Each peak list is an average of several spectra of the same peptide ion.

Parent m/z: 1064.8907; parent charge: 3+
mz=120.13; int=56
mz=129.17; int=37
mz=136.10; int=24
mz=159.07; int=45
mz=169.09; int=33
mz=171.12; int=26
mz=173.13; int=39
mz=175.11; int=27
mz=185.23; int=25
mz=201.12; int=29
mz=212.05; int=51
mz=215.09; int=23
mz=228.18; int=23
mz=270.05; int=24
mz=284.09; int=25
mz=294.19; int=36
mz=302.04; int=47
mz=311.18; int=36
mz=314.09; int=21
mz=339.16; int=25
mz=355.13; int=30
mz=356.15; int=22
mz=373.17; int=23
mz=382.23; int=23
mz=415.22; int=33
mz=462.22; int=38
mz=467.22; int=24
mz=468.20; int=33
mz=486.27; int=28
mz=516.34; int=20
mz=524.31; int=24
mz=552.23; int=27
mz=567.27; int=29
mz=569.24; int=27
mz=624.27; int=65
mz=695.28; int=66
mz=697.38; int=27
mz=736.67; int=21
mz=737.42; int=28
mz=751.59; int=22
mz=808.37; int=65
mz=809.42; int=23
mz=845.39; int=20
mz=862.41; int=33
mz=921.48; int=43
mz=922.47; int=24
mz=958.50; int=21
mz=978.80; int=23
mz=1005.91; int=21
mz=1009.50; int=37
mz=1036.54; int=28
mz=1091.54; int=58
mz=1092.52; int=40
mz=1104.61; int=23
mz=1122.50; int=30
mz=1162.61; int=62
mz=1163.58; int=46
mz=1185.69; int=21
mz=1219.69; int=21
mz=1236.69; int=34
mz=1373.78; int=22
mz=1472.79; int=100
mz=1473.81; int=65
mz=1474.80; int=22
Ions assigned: 294.19 = y2, 567.27 = y5, 624.27 = y6, 695.28 = y7, 808.37 = y8, 921.48 = y9, 1091.54 = y11, 1162.61 = y12, 1472.79 = y15, 1036.54 = y21++, 173.13 = b2, 302.04 = b3, 415.22 = b4, 486.27 = b5, 862.41 = b8, 1009.50 = b9, 1122.50 = b10, 1236.69 = b11, 129.17 = y1-H2O, 462.22 = y4-H2O, 468.20 = b5-H2O, 569.24 = b6-H2O, 697.38 = b7-H2O, 845.39 = b8-NH3, 1104.61 = b10-H2O, 284.09 = b3-H2O or y5++, 120.13 = immonium F, 809.42 = y8 isotope, 922.47 = y9 isotope, 1163.58 = y12 isotope, 1473.81 = y15 isotope
Proposed sequence: TAELATQFFINPATSQPNVAGLILAGSADFK (prob. 99%)
Modified residues: none
Matched intensity: 60%
Bonds covered: 17 of 30

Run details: This one is from Zea mays. The experiment used HCD for fragmentation. Fragment tolerance: 0.5 m/z.